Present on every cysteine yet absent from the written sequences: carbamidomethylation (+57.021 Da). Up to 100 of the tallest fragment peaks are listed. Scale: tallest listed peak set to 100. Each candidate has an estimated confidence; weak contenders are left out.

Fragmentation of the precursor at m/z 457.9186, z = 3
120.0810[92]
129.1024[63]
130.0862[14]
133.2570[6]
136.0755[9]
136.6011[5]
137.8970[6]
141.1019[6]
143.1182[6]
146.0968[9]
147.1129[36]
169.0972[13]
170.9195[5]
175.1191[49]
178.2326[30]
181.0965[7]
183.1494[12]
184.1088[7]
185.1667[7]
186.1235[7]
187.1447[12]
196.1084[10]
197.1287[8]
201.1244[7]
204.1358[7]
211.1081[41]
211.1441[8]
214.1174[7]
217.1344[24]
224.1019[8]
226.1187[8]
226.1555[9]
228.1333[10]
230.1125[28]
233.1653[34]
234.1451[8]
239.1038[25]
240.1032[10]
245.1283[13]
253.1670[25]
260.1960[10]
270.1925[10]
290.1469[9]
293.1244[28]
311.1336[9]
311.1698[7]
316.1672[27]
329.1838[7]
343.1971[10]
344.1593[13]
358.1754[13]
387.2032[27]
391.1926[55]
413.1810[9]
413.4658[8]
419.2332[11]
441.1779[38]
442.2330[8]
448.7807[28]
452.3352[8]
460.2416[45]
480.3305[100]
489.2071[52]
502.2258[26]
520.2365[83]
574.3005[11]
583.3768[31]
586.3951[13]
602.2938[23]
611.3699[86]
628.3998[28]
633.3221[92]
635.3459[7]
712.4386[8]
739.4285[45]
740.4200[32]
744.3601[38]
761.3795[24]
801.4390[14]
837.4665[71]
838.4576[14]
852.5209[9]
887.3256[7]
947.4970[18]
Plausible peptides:
#1 IRPLMQLETDR: confident
Modified residues: none | Elemental formula: C58H102N18O18S | Intensity explained: 36% | Bonds covered: 8 of 10 | Observed mass: 1370.734 Da | Order taken from the database: I1-R2, P3-L4
Peak labels:
- 480.3305: b4
- 633.3221: y5
- 611.3699: b5
- 520.2365: y4
- 391.1926: y3
- 175.1191: y1
- 739.4285: b6
- 744.3601: y6-NH3
- 583.3768: a5
- 502.2258: y4-H2O
- 253.1670: b2-NH3
- 761.3795: y6
- 270.1925: b2
- 290.1469: y2
- 852.5209: b7
- 452.3352: a4

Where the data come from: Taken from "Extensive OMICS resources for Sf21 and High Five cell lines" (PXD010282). The study covers Spodoptera frugiperda and Trichoplusia ni. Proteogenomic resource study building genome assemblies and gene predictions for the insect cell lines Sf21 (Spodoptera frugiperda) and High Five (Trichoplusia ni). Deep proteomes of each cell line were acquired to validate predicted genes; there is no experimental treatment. Conditions of this sample: strain: High Five; material: cells; extract: tryptic peptides, high pH reversed-phase prefractionated; method: MaxQuant Andromeda peak list, HCD FTMS. The sample was digested using trypsin. Charge deconvolution was applied to those fragments whose charge was readable.